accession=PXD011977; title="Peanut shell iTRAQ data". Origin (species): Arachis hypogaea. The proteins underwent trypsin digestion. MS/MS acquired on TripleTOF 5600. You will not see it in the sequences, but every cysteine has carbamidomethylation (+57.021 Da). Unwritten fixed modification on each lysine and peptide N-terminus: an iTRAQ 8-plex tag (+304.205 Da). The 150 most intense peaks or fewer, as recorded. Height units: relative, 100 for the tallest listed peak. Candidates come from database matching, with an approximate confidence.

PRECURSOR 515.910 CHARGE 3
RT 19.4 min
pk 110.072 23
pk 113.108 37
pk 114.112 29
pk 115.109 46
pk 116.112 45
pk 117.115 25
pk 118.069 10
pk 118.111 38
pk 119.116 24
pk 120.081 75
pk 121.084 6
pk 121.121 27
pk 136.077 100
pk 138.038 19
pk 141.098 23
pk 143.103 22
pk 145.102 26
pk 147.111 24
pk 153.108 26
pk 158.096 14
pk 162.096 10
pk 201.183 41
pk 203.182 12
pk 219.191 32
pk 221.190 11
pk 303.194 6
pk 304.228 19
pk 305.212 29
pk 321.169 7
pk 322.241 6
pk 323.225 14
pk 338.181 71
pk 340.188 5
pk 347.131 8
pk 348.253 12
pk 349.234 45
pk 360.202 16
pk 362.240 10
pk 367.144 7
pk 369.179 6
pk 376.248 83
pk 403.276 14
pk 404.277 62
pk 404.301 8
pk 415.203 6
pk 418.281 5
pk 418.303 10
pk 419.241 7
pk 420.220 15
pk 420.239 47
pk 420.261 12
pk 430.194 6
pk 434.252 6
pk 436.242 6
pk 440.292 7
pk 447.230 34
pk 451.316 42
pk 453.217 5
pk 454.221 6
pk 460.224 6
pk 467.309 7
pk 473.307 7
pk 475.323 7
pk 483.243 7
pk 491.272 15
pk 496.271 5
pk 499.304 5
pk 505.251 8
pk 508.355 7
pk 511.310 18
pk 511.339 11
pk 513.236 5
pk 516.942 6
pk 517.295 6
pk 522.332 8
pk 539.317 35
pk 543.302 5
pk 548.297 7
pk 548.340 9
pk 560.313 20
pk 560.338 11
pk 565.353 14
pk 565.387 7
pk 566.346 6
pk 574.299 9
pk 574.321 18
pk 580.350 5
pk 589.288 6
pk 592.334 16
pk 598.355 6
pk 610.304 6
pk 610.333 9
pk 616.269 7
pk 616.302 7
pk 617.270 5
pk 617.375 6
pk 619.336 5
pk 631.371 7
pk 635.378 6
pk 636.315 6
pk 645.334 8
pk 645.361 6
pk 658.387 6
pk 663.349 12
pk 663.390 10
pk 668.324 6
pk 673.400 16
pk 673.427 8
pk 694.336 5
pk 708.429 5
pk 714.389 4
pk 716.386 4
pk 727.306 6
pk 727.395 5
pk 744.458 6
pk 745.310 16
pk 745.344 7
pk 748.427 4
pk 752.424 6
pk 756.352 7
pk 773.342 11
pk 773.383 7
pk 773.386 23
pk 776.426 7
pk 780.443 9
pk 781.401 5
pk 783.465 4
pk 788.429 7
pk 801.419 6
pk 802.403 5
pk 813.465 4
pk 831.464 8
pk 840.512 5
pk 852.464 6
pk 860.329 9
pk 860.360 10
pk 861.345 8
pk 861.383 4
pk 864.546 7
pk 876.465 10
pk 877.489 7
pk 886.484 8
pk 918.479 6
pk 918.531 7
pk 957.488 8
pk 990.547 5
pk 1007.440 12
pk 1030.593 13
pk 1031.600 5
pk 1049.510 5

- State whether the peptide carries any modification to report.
  The answer is no.

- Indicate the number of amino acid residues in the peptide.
  It has 9 residues.

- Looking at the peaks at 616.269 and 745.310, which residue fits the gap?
  Gap: 129.041 | Match: glutamate (E) | Residue mass: 129.043

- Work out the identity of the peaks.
  338.181 y2; 616.269 y4; 745.310 y5; 860.329 y6; 376.248 b1; 727.306 y5-H2O; 348.253 a1; 511.310 a2; 658.387 a3; 136.077 imm Y; 305.212 intact tag; 113.108 reporter ion; 114.112 reporter ion; 115.109 reporter ion; 116.112 reporter ion; 117.115 reporter ion; 118.111 reporter ion; 119.116 reporter ion; 121.121 reporter ion; 617.270 y4 M+1

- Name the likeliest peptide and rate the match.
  {"AYFDEYDYR": "confident, 99%"}

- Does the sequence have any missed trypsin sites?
  No missed sites.

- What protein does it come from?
  AIG1-type G domain-containing protein (Ahy_B03g063372, A0A444ZX02), residues 887 to 895 (shared; other genes: 1).

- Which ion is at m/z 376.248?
  The peak at m/z 376.248 is b1: the first residue (A), charge 1+.